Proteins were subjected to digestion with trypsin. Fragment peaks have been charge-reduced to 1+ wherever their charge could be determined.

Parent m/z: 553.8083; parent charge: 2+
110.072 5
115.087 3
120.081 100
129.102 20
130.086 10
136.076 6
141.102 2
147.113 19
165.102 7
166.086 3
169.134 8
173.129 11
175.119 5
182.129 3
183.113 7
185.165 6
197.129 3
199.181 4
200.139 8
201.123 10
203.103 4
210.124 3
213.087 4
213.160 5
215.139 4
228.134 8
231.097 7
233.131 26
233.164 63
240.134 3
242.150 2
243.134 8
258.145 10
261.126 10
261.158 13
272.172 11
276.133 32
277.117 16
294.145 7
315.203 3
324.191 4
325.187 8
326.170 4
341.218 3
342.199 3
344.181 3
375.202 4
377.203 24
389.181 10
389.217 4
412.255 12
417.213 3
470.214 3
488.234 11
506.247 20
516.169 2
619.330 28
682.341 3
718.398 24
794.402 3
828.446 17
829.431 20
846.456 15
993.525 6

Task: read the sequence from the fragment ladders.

The 2+ precursor at m/z 553.8083 corresponds to a neutral mass of 1105.602 Da.

Start at 19.018 (water plus a proton) and follow the y series from the C-terminus:
y1 147.113: +128.095 = K
y3 377.203: +230.090 = a mass that would fit E + T, or M + V
y4 506.247: +129.044 = E
y5 619.330: +113.083 = L/I
y6 718.398: +99.068 = V
y7 846.456: +128.058 = Q
y8 993.525: +147.069 = F
Subtracting the last y ion from MH+: 113.08 = L/I

Stepping through the b ions from the N-terminus, beginning from a proton (1.007):
b2 261.158: +260.151 = a mass that would fit F + L/I
b3 389.217: +128.059 = Q

So far the sequence reads LFQVLE[gap 230.090]K, with masses in place of the unread parts. Mass does not tell L from I, so L stands for either.

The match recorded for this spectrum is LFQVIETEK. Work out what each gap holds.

The gap of 230.090 is TE, calculated 230.090.
Peptide mass: 1105.602 Da (calculated).

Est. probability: 0.99
Explained peaks:
* 120.081 = imm F
* 129.102 = y1-H2O
* 130.086 = y1-NH3
* 147.113 = y1
* 185.165 = int. VI-CO
* 200.139 = int. QV-CO
* 203.103 = int. ET-CO
* 213.087 = int. ET-H2O
* 213.160 = int. VI
* 215.139 = int. IE-CO
* 228.134 = int. QV
* 231.097 = int. ET
* 233.164 = a2
* 243.134 = int. IE
* 258.145 = y2-H2O
* 261.158 = b2
* 276.133 = int. FQ
* 326.170 = int. IET-H2O
* 341.218 = int. QVI
* 344.181 = int. IET
* 375.202 = int. FQV
* 377.203 = y3
* 389.217 = b3
* 488.234 = y4-H2O
* 506.247 = y4
* 619.330 = y5
* 718.398 = y6
* 828.446 = y7-H2O
* 829.431 = y7-NH3
* 846.456 = y7
* 993.525 = y8